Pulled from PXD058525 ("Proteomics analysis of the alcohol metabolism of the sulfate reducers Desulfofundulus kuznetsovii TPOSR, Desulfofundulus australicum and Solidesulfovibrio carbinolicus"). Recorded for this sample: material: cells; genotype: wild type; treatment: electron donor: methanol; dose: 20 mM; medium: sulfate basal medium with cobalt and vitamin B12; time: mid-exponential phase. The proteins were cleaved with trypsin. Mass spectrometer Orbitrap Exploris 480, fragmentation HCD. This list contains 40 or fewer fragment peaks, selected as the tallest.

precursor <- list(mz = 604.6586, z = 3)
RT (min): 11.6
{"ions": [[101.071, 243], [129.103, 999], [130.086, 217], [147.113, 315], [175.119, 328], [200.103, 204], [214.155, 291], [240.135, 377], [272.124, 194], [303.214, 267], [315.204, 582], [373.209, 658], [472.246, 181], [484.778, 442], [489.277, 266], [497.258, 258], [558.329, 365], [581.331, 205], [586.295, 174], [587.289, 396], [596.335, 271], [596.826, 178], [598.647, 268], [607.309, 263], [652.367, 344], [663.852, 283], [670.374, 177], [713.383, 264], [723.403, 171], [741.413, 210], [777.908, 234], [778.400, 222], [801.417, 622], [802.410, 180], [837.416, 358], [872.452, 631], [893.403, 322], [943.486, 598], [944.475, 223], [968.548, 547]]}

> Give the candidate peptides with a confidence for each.
EKEVLAAQAANEGKPEK, 99%

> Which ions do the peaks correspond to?
147.113 → y1
373.209 → y3
558.329 → y5
801.417 → y7
872.452 → y8
943.486 → y9
472.246 → y9^2+
607.309 → y12^2+
663.852 → y13^2+
713.383 → y14^2+
777.908 → y15^2+
670.374 → b6
741.413 → b7
129.103 → y1-H2O
130.086 → y1-NH3
240.135 → b2-H2O
581.331 → b5-H2O
652.367 → b6-H2O
723.403 → b7-H2O
598.647 → parent-H2O^3+
200.103 → int(AQ)
101.071 → Q immonium

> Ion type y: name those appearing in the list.
y1, y3, y5, y7, y8, y9, y12, y13, y14 and y15.